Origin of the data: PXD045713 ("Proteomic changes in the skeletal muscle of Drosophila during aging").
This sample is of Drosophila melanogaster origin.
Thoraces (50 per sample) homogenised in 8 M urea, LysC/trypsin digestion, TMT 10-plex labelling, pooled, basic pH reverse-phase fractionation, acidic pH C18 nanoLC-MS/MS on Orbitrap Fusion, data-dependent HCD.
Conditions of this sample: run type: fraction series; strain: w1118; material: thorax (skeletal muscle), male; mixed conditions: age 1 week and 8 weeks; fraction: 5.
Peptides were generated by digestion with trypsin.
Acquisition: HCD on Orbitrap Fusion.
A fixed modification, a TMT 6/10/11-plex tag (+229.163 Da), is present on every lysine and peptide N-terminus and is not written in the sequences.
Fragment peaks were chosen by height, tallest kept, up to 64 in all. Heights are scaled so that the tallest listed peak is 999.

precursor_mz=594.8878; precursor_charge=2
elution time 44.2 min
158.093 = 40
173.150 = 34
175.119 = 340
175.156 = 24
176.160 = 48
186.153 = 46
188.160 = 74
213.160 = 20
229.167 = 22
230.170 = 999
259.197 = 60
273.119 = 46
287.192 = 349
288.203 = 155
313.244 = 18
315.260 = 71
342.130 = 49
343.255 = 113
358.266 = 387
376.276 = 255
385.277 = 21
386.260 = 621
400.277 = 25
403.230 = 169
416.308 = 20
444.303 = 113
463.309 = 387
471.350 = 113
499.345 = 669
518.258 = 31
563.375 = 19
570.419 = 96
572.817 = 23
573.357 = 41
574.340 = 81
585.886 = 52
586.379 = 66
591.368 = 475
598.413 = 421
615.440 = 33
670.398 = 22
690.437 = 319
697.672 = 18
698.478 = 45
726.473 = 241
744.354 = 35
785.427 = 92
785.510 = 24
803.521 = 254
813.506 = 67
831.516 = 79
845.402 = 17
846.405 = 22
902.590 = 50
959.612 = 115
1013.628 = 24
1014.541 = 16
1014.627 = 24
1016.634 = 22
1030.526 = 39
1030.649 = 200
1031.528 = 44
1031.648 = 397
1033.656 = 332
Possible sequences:
1. GVLVQSK (high)
Modified residues: only the fixed ones; Elemental formula: C48[13C]8H99N11[15N]2O14; Calculated monoisotopic mass: 1187.7644 Da; Precursor mass error: -2.8 ppm; Matched intensity: 67%; Cleavages seen: 6 of 6; Order taken from the database: none
Fragment annotation: 213.160 is int(VL), 230.170 is cleaved tag, 259.197 is a1, 287.192 is b1, 358.266 is a2, 376.276 is y1, 386.260 is b2, 463.309 is y2, 471.350 is a3, 499.345 is b3, 570.419 is a4, 573.357 is y3-H2O, 574.340 is y3-NH3, 585.886 is precursor-H2O++, 586.379 is precursor-NH3++, 591.368 is y3, 598.413 is b4, 690.437 is y4, 698.478 is a5, 726.473 is b5, 785.510 is y5-H2O, 803.521 is y5, 813.506 is b6, 902.590 is y6
Likely interfering peptide: LTPEDIDR, 2+, precursor 594.33. Ions: 175.119 is y1, 403.230 is y3, 444.303 is b2, 518.258 is y4, 670.398 is b4, 744.354 is y6, 785.427 is b5, 845.402 is y7